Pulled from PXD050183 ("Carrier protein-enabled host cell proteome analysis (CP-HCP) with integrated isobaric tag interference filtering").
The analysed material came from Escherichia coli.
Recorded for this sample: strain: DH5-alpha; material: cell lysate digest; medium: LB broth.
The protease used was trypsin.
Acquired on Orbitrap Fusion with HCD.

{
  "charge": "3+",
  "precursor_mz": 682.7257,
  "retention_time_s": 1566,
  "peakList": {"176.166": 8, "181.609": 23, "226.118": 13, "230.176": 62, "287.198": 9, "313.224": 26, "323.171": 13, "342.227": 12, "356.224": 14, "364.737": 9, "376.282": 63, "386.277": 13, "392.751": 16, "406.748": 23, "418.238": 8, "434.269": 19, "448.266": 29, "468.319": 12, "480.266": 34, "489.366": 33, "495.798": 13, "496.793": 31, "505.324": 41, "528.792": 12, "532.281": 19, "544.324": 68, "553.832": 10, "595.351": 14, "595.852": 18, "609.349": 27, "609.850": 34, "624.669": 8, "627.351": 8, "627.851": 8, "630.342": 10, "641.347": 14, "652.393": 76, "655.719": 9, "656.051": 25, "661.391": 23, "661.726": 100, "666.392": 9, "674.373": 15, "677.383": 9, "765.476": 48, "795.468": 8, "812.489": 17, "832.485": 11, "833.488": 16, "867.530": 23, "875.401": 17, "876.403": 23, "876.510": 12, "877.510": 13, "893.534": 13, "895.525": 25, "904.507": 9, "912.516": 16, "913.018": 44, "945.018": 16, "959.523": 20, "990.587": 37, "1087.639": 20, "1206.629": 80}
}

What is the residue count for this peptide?
Peptide length = 13 residues.

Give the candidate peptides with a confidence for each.
(+229.16)-RVPETM(+15.99)PPQLFEK(+229.16)
Chance of being right: 99%
Other candidates: none found

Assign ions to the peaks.
323.17,int. PPQ
356.22,b4²⁺
376.28,y1
386.28,b1
406.75,b5²⁺
468.32,b2-NH3
480.27,b6²⁺
495.80,y6²⁺
505.32,y2
528.79,b7²⁺
544.32,y7²⁺
641.35,b9²⁺
652.39,y3
661.39,prec-CH4SO³⁺
765.48,y4
795.47,b5-NH3
812.49,b5
876.51,y5-NH3
877.51,y5-NH3 M+1
893.53,y5
895.53,b6-CH4SO
959.52,b6
990.59,y6
1087.64,y7

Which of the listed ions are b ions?
b1, b4, b5, b6, b7 and b9.